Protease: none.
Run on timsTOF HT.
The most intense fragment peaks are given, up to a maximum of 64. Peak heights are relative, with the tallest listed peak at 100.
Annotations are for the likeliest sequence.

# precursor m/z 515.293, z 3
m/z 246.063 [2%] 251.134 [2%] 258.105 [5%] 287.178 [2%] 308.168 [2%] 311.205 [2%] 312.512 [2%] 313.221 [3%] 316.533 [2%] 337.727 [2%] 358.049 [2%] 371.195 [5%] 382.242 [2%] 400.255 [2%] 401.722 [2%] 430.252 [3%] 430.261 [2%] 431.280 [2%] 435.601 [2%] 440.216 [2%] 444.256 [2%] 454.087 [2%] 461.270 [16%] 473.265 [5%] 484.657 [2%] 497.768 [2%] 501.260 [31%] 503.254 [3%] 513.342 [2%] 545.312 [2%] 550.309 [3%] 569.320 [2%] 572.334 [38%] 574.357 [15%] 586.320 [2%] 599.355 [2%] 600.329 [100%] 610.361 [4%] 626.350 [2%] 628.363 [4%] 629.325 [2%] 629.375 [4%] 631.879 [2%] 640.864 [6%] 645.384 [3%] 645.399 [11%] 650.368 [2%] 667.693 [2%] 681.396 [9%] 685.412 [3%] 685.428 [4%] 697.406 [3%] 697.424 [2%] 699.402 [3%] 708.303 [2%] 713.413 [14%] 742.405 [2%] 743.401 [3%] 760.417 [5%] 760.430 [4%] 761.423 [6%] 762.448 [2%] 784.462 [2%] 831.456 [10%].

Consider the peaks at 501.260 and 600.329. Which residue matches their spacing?
Observed difference: 99.069. Matching residue: valine (V). Residue mass: 99.068.

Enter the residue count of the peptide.
14 amino acid residues.

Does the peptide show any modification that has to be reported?
No reportable modification.

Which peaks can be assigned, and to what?
600.329 → b5
572.334 → a5
501.260 → b4
461.270 → y4
574.357 → y5
713.413 → b6
645.399 → y6
831.456 → y8
640.864 → b12-H2O^2+
473.265 → a4
371.195 → int LADA
760.417 → y7
628.363 → y6-NH3
313.221 → int ALK
743.401 → y7-NH3
697.406 → b13-H2O^2+
400.255 → int ALKS
742.405 → y7-H2O
251.134 → b4^2+

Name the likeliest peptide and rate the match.
VRMNVLADALKSIN
Estimated probability: 99%
Competing matches: nothing close

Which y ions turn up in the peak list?
y4, y5, y6, y7 and y8.

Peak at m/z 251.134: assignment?
The peak at m/z 251.134 belongs to b4^2+, i.e. the first 4 residues (VRMN), charge 2+.

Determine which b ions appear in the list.
b4, b5 and b6.